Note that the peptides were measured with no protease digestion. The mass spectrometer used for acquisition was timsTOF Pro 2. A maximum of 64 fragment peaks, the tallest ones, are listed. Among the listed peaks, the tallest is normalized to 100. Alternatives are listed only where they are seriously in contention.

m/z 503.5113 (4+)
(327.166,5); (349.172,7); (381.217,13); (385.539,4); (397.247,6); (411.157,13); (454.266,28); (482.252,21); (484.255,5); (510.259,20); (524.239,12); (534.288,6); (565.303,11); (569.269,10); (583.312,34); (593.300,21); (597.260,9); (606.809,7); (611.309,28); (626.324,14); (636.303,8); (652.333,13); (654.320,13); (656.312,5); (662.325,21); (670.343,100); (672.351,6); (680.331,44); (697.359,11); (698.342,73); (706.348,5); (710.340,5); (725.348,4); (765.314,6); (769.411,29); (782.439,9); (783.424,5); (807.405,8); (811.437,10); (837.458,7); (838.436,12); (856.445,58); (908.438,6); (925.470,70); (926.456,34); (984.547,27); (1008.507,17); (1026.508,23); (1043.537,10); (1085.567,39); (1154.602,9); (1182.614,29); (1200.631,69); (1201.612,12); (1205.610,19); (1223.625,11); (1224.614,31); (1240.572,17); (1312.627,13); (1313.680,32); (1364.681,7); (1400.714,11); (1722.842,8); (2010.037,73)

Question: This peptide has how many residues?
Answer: 18 residues long.

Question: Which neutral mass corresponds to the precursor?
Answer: 2010.016 Da [(m/z − 1.00728) × 4].

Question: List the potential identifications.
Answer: {"(pyro)-QIRETSLDTKSVSEGHLK": "99%"}

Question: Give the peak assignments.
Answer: 397.25 is y3 +HLK | 454.27 is y4 +G | 583.31 is y5 +E | 670.34 is y6 +S | 769.41 is y7 +V | 856.45 is y8 +S | 984.55 is y9 +K | 1085.57 is y10 +T | 1200.63 is y11 +D | 1313.68 is y12 +L | 1400.71 is y13 +S | 381.22 is b3 +(pyro)-QIR | 510.26 is b4 +E | 611.31 is b5 +T | 698.34 is b6 +S | 811.44 is b7 +L | 926.46 is b8 +D | 565.30 is y5-H2O | 652.33 is y6-H2O | 327.17 is y6-NH3^2+ | 838.44 is y8-H2O | 484.26 is y9-NH3^2+ | 534.29 is y10-H2O^2+ | 1182.61 is y11-H2O | 807.41 is y15-NH3^2+ | 593.30 is b5-H2O | 680.33 is b6-H2O | 908.44 is b8-H2O | 569.27 is b10-H2O^2+ | 1224.61 is b11-H2O | 662.33 is b12-H2O^2+ | 706.35 is b13-NH3^2+ | 783.42 is a7 | 411.16 is internal-SEGH

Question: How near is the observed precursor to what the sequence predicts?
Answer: m/z (calc) = 503.5168; error = -11.0 ppm.